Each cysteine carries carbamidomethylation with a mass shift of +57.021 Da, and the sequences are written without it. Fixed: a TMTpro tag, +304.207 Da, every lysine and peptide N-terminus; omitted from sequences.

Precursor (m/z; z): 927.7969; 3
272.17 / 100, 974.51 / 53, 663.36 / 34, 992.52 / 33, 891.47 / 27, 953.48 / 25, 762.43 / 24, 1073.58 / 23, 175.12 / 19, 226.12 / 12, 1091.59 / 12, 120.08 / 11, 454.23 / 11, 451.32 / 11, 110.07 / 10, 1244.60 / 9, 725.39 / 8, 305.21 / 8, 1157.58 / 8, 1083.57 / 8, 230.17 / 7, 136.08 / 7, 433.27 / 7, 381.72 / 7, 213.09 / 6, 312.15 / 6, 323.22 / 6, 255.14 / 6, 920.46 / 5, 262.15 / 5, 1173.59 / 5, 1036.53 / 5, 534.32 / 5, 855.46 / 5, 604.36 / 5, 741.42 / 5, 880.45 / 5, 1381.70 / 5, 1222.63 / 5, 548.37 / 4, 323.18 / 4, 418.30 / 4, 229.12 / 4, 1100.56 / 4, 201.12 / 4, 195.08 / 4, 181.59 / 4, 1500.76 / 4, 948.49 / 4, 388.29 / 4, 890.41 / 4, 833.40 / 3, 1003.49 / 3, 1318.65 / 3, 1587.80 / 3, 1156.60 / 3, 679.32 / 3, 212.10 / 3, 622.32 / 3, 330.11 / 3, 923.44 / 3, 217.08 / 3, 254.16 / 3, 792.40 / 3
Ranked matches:
1) QTEVETVMSEVSGFPMPQLDPR | 99%
Molecular formula: C114[13C]7H194N28[15N]2O40S2
Calculated mass: 2780.3686 Da
Precursor error: +0.1 ppm
Share of listed intensity explained: 72%
Cleavages seen: 15 of 21
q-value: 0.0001
Species: Mus musculus
Order not shown by the fragments: S9-V11, P15-M16, P17-D20
Peak identities:
immonium F: 120.08
y1: 175.12
internal TV: 201.12
internal DP: 213.09
internal SE: 217.08
internal PQ: 226.12
internal EV: 229.12
y2-H2O: 254.16
y2-NH3: 255.14
y2: 272.17
cleaved tag: 305.21
b1: 433.27
internal PQLD: 454.23
b2: 534.32
b3: 663.36
y6: 725.39
b4: 762.43
b5: 891.47
y8: 953.48
b6-H2O: 974.51
b6: 992.52
b7-H2O: 1073.58
b7: 1091.59
y9: 1100.56
y10: 1157.58
b8: 1222.63
y11: 1244.60

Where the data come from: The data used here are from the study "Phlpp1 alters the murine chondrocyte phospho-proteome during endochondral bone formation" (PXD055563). Sampled organism(s): Mus musculus. Conditions of this sample: material: chondrocytes; extract: total protein (unenriched); fraction: 11. Protease: trypsin. Instrument of acquisition: Orbitrap Fusion Lumos.